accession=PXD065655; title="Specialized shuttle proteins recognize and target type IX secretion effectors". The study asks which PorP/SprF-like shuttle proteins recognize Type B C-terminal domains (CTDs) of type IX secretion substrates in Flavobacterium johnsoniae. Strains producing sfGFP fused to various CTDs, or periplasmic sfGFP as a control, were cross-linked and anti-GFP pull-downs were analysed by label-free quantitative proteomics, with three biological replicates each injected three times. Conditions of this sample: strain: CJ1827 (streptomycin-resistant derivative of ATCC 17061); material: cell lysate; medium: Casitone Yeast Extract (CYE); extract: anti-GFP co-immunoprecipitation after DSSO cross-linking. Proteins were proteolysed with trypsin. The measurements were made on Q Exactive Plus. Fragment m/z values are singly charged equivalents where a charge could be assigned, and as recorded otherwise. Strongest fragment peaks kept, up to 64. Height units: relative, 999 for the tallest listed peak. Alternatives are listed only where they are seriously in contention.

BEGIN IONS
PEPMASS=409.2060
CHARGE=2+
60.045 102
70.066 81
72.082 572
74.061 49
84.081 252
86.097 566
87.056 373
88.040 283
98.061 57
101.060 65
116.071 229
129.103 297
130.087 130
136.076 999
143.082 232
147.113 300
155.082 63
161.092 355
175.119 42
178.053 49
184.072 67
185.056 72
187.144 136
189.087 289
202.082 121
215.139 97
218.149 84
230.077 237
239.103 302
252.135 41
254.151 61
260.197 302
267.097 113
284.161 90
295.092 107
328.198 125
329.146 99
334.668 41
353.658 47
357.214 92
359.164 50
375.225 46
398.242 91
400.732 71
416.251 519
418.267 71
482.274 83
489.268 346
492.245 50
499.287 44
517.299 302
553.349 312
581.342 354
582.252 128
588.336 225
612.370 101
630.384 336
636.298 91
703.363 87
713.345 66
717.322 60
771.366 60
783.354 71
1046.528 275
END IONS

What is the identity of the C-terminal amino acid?
Residue: lysine (K).

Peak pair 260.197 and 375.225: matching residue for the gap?
A difference of 115.028 is observed; it matches aspartate (D), residue mass 115.027.

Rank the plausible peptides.
NDVNDLK, 0.99

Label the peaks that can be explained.
imm V at 72.082; imm K-NH3 at 84.081; imm L/I at 86.097; a1 at 87.056; imm D at 88.040; y1-H2O at 129.103; y1-NH3 at 130.087; y1 at 147.113; a2 at 202.082; b2 at 230.077; y2 at 260.197; b3 at 329.146; y3-H2O at 357.214; y3 at 375.225; y4 at 489.268; y5 at 588.336; y6 at 703.363

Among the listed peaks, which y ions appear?
y1, y2, y3, y4, y5 and y6.

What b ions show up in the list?
b2 and b3.